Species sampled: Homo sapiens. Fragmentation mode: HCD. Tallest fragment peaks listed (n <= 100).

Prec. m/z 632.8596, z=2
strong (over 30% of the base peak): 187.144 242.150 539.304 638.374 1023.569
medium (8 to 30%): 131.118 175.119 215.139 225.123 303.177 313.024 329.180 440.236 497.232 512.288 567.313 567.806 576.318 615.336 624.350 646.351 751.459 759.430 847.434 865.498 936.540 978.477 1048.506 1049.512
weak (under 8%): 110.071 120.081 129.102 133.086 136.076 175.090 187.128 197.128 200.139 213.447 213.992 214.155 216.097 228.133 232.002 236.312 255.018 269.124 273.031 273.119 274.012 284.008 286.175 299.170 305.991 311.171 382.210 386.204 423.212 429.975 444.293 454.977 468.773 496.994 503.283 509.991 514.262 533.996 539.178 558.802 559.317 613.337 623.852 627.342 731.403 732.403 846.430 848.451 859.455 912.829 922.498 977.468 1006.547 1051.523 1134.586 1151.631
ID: IQSANLVVHQR
Probability correct: 99%
Mods: none
Monoisotopic mass: 1263.7048 Da
Error: -0.1 ppm
Explained intensity: 60%
Species: Homo sapiens
Residues the ladder does not order: none
Ions assigned:
y1: 175.119
y2: 303.177
y3: 440.236
y4: 539.304
y5: 638.374
y6: 751.459
y7: 865.498
y8: 936.540
y8²⁺: 468.773
y9: 1023.569
y9²⁺: 512.288
y10: 1151.631
y10²⁺: 576.318
b2: 242.150
b3: 329.180
b5: 514.262
b6: 627.342
y3-NH3: 423.212
y9-NH3: 1006.547
y9-H2O²⁺: 503.283
y10-H2O²⁺: 567.313
y10-NH3²⁺: 567.806
b2-NH3: 225.123
b3-H2O: 311.171
b4-H2O: 382.210
b5-NH3: 497.232
a2: 214.155
p-H2O²⁺: 623.852
p-NH3²⁺: 624.350
internal NL-CO: 200.139
internal QS: 216.097
internal NL: 228.133
internal SAN: 273.119
internal ANL: 299.170
internal SANL: 386.204
imm H: 110.071